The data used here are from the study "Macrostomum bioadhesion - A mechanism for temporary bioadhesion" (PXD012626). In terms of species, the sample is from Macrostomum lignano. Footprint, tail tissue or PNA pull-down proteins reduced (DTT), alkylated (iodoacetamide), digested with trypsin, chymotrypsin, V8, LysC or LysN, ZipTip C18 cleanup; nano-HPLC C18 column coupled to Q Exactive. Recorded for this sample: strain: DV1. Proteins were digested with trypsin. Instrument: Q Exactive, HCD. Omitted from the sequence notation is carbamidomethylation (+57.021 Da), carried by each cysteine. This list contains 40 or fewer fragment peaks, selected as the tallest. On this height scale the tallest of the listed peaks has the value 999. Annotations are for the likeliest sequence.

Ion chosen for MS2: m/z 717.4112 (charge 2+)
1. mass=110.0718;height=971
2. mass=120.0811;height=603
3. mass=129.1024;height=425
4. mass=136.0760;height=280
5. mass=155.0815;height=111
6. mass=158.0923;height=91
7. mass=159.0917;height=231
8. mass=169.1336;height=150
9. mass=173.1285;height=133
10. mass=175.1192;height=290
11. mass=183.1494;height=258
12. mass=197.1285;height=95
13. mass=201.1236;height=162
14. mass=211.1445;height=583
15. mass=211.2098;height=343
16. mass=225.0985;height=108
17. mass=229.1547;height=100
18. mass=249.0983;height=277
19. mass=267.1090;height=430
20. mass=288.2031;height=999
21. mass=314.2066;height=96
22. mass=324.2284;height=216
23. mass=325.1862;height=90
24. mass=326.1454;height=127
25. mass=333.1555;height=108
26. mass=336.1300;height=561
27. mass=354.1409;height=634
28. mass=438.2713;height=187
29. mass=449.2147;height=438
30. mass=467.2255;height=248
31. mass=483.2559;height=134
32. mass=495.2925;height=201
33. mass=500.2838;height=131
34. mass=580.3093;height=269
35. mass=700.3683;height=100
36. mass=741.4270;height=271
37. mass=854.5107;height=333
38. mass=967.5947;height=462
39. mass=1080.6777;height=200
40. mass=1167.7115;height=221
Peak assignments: y2 (288.2031); Imm-H (110.0718); b3 (354.1409); b3-H2O (336.1300); y8 (967.5947); b4-H2O (449.2147); b2 (267.1090); y7 (854.5107); y1 (175.1192); b2-H2O (249.0983); y6 (741.4270); b5 (580.3093); b4 (467.2255); y10 (1167.7115); y9 (1080.6777); internal-SI (201.1236); y4-NH3 (483.2559); internal-SI-CO (173.1285); y4 (500.2838); a3 (326.1454); internal-HS (225.0985); internal-SIL (314.2066); y1-NH3 (158.0923)
Possible identities:
#1 (ac)-SHSILLIQPDLR | 0.99
Mods: acetylation on the N-terminus
Mass error: +2.8 ppm
Backbone bonds with an ion: 8 of 11
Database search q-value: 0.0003
Measured neutral mass: 1432.808 Da
Residues the ladder does not order: S1-H2, I7-Q8, P9-D10